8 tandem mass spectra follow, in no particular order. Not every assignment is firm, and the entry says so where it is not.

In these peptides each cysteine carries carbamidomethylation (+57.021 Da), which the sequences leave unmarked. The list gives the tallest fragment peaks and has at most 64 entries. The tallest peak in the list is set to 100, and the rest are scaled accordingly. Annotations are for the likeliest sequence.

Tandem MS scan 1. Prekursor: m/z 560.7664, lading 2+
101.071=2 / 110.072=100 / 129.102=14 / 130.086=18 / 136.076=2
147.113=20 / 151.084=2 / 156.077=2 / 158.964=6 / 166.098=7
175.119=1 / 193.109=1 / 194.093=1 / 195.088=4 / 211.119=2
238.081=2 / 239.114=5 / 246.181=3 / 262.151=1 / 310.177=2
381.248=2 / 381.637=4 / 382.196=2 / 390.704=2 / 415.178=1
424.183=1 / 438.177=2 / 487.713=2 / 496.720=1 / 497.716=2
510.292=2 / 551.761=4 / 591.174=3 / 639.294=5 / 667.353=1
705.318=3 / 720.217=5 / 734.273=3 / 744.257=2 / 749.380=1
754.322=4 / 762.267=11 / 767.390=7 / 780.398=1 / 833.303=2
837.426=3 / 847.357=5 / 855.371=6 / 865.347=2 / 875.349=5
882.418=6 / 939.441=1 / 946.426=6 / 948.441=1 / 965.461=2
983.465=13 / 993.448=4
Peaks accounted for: 101.07 [Imm-Q], 110.07 [Imm-H], 129.10 [y1-H2O+], 130.09 [y1-NH3+], 147.11 [y1+], 211.12 [a2+], 239.11 [b2+], 246.18 [y2+], 381.64 [b6++], 438.18 [b7++], 487.71 [b8++], 510.29 [y4+], 551.76 [prec-H2O++], 734.27 [a6+], 744.26 [b6-H2O+], 749.38 [y6-H2O+], 762.27 [b6+], 767.39 [y6+], 847.36 [a7+], 875.35 [b7+], 882.42 [y7+], 965.46 [y8-H2O+], 983.47 [y8+]
Candidate: HTDQEELVK with a sodium ion in place of a proton (+21.982 Da) (unlocalised)
Probability: 0.90
Measured neutral mass: 1119.518 Da

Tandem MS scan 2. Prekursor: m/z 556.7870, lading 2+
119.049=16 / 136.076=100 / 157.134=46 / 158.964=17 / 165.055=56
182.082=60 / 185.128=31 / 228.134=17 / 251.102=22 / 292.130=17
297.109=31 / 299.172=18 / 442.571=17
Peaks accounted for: 136.08 [Imm-Y], 157.13 [a2+], 182.08 [y1+], 185.13 [b2+], 228.13 [int LN], 292.13 [int GYA], 297.11 [y2+], 299.17 [b3+]
Candidate: ALNLGYALDY
Probability: 0.80
Measured neutral mass: 1111.559 Da

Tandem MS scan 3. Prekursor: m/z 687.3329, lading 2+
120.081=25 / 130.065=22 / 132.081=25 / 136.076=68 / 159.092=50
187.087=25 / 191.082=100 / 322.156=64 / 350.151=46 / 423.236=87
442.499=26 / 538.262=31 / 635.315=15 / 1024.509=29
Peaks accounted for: 120.08 [Imm-F], 136.08 [Imm-Y], 159.09 [Imm-W], 322.16 [a2+], 350.15 [b2+], 423.24 [y3+], 538.26 [y4+], 635.32 [y5+], 1024.51 [y8+]
Candidate: YWEIFPN(deam)TFR
Probability: 0.70
Measured neutral mass: 1372.651 Da

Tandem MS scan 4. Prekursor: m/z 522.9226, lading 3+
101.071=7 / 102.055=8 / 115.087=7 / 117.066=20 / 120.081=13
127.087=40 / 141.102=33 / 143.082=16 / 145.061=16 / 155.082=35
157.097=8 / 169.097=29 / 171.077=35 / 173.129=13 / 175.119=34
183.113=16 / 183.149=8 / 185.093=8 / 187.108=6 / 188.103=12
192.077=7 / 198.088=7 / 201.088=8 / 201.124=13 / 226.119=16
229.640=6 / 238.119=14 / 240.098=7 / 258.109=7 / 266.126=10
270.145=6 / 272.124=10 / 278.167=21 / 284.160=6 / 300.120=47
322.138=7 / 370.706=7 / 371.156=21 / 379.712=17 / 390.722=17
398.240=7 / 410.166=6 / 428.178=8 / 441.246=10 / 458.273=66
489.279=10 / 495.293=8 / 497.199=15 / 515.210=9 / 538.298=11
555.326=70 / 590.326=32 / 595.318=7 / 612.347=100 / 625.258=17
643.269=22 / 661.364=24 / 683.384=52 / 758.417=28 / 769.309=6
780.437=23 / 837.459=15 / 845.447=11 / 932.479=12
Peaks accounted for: 102.06 [Imm-E], 117.07 [a2+], 127.09 [int GP-CO], 141.10 [int PA-CO], 143.08 [int P(ox)G-CO], 145.06 [b2+], 155.08 [int GP], 169.10 [int PA], 171.08 [int P(ox)G], 175.12 [y1+], 201.09 [int SP(ox)], 226.12 [int AGP], 229.64 [y4++], 240.10 [b3-H2O+], 258.11 [b3+], 278.17 [y5++], 284.16 [int P(ox)GL], 300.12 [int P(ox)GE], 371.16 [int P(ox)GEA], 390.72 [y8++], 428.18 [int P(ox)GEAG], 441.25 [y4-NH3+], 458.27 [y4+], 497.20 [b6-H2O+], 515.21 [b6+], 538.30 [y5-NH3+], 555.33 [y5+], 595.32 [y6-NH3+], 612.35 [y6+], 683.38 [y7+], 769.31 [b10-H2O+], 780.44 [y8+], 837.46 [y9+]
Candidate: GSP(ox)GEAGSAGPAGPP(ox)GLR
Probability: 0.45
Measured neutral mass: 1565.746 Da

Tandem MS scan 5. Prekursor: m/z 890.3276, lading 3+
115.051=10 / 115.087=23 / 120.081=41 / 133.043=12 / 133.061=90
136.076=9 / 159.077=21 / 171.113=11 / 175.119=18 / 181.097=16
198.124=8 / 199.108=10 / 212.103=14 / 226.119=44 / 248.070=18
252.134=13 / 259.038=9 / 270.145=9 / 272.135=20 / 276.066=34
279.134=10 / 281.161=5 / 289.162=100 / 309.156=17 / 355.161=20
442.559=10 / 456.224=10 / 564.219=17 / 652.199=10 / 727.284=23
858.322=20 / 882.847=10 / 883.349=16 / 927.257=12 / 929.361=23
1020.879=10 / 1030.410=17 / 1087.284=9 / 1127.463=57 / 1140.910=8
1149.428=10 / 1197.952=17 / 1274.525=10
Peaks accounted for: 120.08 [Imm-F], 133.04 [Imm-C(cam)], 136.08 [Imm-Y], 171.11 [int PT-CO], 175.12 [y1+], 181.10 [int PT-H2O], 198.12 [int PQ-CO], 199.11 [int PT], 212.10 [int PN], 226.12 [int PQ], 248.07 [a2+], 252.13 [int PTA-H2O], 270.15 [int PTA], 272.14 [y2-NH3+], 276.07 [b2+], 289.16 [y2+], 309.16 [int PPN], 456.22 [int PPNF], 564.22 [y4+], 652.20 [b5+], 727.28 [y5+], 858.32 [y6+], 927.26 [b7+], 929.36 [y7+], 1030.41 [y8+], 1087.28 [b8+], 1127.46 [y9+], 1274.53 [y10+]
Candidate: DCPQECDCPPNFPTAMYCDNR and a sodium ion in place of a proton (+21.982 Da), position not fixed by the fragments
Probability: 0.90
Measured neutral mass: 2667.961 Da

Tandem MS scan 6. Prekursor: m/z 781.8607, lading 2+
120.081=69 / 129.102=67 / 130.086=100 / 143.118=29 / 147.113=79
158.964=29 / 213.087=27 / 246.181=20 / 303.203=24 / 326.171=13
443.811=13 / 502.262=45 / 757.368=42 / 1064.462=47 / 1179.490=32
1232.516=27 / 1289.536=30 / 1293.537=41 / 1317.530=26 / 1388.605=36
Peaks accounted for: none
Candidate: no reliable match
Measured neutral mass: 1561.707 Da

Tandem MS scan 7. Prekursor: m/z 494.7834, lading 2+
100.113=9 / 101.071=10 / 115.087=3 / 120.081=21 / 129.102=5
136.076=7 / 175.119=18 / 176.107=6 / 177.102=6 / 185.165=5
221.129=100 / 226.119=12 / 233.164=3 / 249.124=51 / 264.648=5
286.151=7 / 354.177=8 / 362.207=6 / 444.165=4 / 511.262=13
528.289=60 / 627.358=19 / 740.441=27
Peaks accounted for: 101.07 [Imm-Q], 120.08 [Imm-F], 175.12 [y1+], 221.13 [a2+], 226.12 [int PQ], 249.12 [b2+], 264.65 [y4++], 286.15 [y2-NH3+], 354.18 [int PQQ], 362.21 [b3+], 511.26 [y4-NH3+], 528.29 [y4+], 627.36 [y5+], 740.44 [y6+]
Candidate: TFIVPQQR
Probability: 0.98
Theoretical neutral mass: 987.5502 Da | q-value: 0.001 | Measured neutral mass: 987.552 Da | Residues the ladder does not order: T1-F2, P5-Q7

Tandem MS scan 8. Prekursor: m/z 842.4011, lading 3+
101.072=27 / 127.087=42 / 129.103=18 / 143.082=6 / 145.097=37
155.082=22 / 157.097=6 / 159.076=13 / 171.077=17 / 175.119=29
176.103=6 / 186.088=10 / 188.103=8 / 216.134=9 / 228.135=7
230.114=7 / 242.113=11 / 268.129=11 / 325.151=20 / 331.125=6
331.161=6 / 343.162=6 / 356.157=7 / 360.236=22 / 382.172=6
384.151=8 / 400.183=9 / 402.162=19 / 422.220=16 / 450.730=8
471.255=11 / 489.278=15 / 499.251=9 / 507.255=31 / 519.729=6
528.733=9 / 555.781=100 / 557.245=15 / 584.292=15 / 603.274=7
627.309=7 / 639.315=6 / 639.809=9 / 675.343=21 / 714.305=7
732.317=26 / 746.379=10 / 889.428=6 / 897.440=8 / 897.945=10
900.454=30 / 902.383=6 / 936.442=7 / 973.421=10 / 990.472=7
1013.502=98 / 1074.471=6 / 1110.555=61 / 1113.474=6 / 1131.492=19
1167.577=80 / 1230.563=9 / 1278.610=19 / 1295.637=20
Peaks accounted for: none
Candidate: unassigned
Measured neutral mass: 2524.181 Da

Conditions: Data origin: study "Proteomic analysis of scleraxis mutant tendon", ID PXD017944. Origin (species): Mus musculus. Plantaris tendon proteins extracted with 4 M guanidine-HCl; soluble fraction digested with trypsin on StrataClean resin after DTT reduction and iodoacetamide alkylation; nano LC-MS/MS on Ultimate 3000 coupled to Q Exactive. The sample was digested using trypsin. Instrument = Q Exactive.